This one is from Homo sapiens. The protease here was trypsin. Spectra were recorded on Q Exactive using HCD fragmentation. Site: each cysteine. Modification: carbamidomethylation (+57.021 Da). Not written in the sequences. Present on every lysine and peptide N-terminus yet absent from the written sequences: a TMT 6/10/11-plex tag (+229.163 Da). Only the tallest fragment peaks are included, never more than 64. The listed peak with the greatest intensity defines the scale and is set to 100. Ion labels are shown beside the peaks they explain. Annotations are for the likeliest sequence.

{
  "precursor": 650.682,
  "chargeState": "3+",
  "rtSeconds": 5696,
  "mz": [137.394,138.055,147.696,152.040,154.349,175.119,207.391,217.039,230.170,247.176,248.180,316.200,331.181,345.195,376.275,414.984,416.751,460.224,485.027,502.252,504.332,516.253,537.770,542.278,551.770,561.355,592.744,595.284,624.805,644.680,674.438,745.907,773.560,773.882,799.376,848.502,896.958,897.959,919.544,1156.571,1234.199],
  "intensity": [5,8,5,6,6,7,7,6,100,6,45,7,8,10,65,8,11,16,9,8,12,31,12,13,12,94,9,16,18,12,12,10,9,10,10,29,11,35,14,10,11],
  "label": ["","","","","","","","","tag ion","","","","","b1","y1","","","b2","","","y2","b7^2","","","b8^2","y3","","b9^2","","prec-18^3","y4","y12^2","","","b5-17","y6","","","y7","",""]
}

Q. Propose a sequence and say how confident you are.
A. DDRAESQASSLGQK 99%

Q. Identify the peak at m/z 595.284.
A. What appears at m/z 595.284 is b9^2, namely the first 9 residues (DDRAESQAS), charge 2+.

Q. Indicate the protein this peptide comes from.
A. Zinc finger E-box-binding homeobox 1 (ZEB1, P37275), residues 1095 to 1108.

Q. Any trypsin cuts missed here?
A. Uncut after R3; total 1.